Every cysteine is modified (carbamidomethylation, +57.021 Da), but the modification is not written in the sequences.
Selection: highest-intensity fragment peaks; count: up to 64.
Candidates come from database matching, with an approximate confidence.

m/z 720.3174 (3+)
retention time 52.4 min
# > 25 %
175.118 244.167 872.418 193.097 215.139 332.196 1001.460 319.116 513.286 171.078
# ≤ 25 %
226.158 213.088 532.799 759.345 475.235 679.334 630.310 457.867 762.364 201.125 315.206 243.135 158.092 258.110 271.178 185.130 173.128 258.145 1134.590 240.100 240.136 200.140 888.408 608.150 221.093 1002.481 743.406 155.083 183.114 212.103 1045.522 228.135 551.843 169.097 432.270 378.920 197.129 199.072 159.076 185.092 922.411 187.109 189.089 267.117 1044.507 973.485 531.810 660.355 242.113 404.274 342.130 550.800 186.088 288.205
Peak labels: y2 +PK 244.167 | y3 +A 315.206 | y4 +C 475.235 | y6 +GF 679.334 | b2 +IE 243.135 | b4 +NR 513.286 | b5 +F 660.355 | b7 +PD 872.418 | b8 +E 1001.460 | y2-H2O 226.158 | y7-CH4SO 762.364 | a2 215.139 | a8 973.485 | internal PDE 342.130
First choice: IENRFPDEATCM[Oxidation]GFCAPK
How sure: very strong
Not ruled out: -
PTMs: oxidation on M12 | Monoisotopic mass: 2157.9282 Da | Explained intensity: 31% | Cleavages seen: 9 of 17 | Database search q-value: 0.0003 | Taxon: Homo sapiens | Measured neutral mass: 2157.930 Da

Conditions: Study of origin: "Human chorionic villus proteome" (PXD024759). The sample material stems from Homo sapiens. Human chorionic villus samples from elective and missed abortions were used to compare protein solubilization methods for proteomics. Extracts in 2% SDS, 4% SDS or urea-thiourea were processed by 1DE-gel concentration with in-gel digestion or by in-solution digestion. Experimental condition: material: chorionic villus. The peptides result from digestion with trypsin. The instrument was Q Exactive.